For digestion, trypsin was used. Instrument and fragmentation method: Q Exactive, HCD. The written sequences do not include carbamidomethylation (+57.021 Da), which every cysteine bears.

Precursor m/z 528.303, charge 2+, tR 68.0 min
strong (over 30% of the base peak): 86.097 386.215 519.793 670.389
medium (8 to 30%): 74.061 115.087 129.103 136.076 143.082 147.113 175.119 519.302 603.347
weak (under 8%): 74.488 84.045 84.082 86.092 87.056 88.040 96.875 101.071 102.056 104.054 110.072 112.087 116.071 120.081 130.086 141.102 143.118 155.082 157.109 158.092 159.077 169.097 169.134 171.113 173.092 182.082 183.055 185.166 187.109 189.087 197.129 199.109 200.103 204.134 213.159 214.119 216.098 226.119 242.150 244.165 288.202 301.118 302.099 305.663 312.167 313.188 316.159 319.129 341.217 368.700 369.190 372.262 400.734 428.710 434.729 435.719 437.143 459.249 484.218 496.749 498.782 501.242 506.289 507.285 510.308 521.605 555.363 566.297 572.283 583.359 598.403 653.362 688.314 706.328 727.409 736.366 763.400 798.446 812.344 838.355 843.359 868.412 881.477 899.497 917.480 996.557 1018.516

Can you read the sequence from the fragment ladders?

Neutral precursor mass: 1054.591 Da, from m/z 528.303 at charge 2+.

y ions, from the C-terminus, starting at water plus a proton (19.018):
y1 175.119: +156.101 = R
y ion 386.215: +211.096 = a gap that may be N + P (this step gives no order)
y ion 501.242: +115.027 = D
y ion 572.283: +71.041 = A
y ion 798.446: +226.163 = a gap consistent with L/I + L/I
y ion 899.497: +101.051 = T
Final y -> MH+: 156.10 = R

b ions read from the N-terminal end; the starting point is a proton (1.007):
b ion 555.363: +554.356 = a stretch that the mass alone does not identify
b ion 670.389: +115.026 = D
b ion 727.409: +57.020 = G
b ion 881.477: +154.068 = a gap that may be G + P (this step gives no order)
Spacing between the final b ion and MH+ minus water: 156.11 = R

Reading, N- to C-terminus: RT<226.163>ADG<154.068>R (unresolved stretches are given as masses).

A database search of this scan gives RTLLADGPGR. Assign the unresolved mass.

226.163 = LL (calculated 226.168)
154.068 = PG (calculated 154.074)
Whole peptide: calculated 1054.588 Da, measured 1054.591.

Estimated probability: 0.99
Assigned peaks: 386.215 y4+, 670.389 b6+, 519.793 p-NH3++, 86.097 imm L/I, 175.119 y1+, 519.302 p-H2O++, 74.061 imm T, 157.109 y1-H2O+, 653.362 b6-NH3+, 899.497 y9+, 112.087 imm R-NH3, 881.477 b9+, 727.409 b7+, 158.092 y1-NH3+, 155.082 int. GP, 369.190 y4-NH3+, 312.167 y3-NH3+, 88.040 imm D, 555.363 b5+, 798.446 y8+, 572.283 y6+, 484.218 y5-NH3+, 501.242 y5+